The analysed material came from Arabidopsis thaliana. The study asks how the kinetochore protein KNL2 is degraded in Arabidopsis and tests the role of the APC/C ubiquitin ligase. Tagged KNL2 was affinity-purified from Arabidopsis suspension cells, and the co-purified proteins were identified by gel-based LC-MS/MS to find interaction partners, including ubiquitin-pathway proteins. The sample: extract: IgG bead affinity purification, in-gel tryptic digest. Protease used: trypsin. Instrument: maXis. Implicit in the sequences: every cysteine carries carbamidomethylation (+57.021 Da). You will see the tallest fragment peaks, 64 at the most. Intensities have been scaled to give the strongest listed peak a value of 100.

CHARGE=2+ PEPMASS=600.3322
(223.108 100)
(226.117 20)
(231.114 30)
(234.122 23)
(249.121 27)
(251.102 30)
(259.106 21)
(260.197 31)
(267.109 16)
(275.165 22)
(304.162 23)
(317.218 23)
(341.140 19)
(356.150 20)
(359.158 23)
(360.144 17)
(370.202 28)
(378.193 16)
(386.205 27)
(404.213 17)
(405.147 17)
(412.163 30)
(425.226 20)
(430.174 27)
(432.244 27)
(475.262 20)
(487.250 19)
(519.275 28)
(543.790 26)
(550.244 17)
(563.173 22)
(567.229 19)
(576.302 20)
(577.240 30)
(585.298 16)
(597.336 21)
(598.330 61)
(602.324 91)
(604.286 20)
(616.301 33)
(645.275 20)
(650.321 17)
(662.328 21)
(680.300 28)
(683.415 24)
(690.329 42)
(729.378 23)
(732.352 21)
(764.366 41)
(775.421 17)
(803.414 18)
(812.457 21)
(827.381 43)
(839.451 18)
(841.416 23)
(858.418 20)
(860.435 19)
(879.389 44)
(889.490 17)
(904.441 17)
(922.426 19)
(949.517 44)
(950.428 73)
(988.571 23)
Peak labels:
y2 260.20
b3-18 370.20
y7^2 475.26
y8^2 543.79
y5 683.42
y6 812.46
b6 827.38
y7 949.52
Ranking: {"LHHEYFLLK": "strong, 90%"}
Modifications: none
Chemical formula: C59H86N14O13
Calculated monoisotopic mass: 1198.6499 Da
Intensity explained: 14%
Bond coverage: 6 of 8
Precursor neutral mass: 1198.650 Da
Specificity: one end was not made by the enzyme
Stretches of unproven order: Y5-F6, L8-K9